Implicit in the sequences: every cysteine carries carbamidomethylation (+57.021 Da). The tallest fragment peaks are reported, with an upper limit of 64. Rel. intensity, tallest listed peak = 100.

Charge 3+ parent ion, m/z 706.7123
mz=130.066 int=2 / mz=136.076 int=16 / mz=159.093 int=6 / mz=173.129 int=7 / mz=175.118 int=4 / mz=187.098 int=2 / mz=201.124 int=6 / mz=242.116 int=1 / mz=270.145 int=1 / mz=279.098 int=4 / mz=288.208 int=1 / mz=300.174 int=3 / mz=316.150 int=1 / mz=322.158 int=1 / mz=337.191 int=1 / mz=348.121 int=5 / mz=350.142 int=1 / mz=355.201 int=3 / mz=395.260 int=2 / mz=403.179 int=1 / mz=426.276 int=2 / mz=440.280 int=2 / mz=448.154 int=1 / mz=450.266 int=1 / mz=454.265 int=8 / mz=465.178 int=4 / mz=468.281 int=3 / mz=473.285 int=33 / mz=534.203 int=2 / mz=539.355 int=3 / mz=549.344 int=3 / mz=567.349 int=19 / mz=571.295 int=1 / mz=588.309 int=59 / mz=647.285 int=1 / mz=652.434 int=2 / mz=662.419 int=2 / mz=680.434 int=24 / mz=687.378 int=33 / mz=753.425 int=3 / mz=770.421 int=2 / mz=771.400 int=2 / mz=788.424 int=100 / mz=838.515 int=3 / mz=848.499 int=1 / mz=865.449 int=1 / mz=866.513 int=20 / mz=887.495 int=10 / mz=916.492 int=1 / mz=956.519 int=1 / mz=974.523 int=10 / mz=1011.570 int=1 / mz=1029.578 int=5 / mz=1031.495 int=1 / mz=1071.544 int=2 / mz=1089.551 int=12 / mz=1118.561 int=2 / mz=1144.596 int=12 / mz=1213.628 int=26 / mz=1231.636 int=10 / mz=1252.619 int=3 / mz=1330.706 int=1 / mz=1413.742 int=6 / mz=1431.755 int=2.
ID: LPGSLVIWYDSVTVDGQLR
How sure: almost certain, 99%
Modified residues: none | Formula: C97H152N24O29 | Calculated mass: 2117.1157 Da | Share of listed intensity explained: 92% | Bonds covered: 13 of 18 | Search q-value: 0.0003 | From protein: mannosyl-glycoprotein endo-beta-N-acetylglucosaminidase (E5676_scaffold529G00270, A0A5A7SX49) | Location: 206-224 | Taxon: Cucumis melo | Neutral mass: 2117.115 Da | Order taken from the database: L1-S4, G16-L18
Marked peaks:
* 175.118 = y1
* 473.285 = y4
* 588.309 = y5
* 687.378 = y6
* 788.424 = y7
* 887.495 = y8
* 974.523 = y9
* 1089.551 = y10
* 1252.619 = y11
* 355.201 = b4
* 468.281 = b5
* 567.349 = b6
* 680.434 = b7
* 866.513 = b8
* 1029.578 = b9
* 1144.596 = b10
* 1231.636 = b11
* 1330.706 = b12
* 1431.755 = b13
* 770.421 = y7-H2O
* 771.400 = y7-NH3
* 956.519 = y9-H2O
* 1071.544 = y10-H2O
* 337.191 = b4-H2O
* 450.266 = b5-H2O
* 549.344 = b6-H2O
* 662.419 = b7-H2O
* 848.499 = b8-H2O
* 1011.570 = b9-H2O
* 1213.628 = b11-H2O
* 1413.742 = b13-H2O
* 539.355 = a6
* 838.515 = a8
* 173.129 = int SL-CO
* 201.124 = int SL
* 242.116 = int PGS
* 279.098 = int YD
* 316.150 = int TVD
* 454.265 = int PGSLV
* 465.178 = int WYD
* 136.076 = Y immonium
* 159.093 = W immonium

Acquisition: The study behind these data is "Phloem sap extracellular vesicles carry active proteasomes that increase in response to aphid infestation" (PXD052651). The sample comes from Cucumis melo var. momordica. Sample details: material: phloem sap extracellular vesicles. Protease: trypsin. Instrument: TripleTOF 5600.